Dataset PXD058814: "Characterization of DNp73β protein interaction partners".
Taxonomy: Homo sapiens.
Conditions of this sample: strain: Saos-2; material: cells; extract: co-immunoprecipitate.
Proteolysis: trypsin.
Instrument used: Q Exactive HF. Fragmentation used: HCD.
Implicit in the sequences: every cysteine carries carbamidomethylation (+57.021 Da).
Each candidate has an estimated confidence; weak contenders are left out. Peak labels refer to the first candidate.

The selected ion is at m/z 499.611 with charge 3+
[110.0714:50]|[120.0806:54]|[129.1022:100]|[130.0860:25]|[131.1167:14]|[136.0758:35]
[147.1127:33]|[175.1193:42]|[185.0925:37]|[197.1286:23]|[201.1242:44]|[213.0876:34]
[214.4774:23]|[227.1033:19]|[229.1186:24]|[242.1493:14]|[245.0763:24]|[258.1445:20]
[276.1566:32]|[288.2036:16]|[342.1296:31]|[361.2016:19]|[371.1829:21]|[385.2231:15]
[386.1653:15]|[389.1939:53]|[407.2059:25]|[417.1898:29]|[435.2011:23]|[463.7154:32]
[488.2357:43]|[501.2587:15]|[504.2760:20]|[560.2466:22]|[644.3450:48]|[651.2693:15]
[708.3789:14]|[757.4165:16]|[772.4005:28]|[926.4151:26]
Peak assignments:
mz,ion
175.12,y1+
288.20,y2+
386.17,b3+
644.35,y5+
757.42,y6+
Assignment: QEQLQLINNQLR
Confidence in the match: 0.90
Chemical formula: C63H109N21O21
Theoretical neutral mass: 1495.8107 Da
Explained intensity: 12%
Cleavages seen: 5 of 11
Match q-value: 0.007
Species: Homo sapiens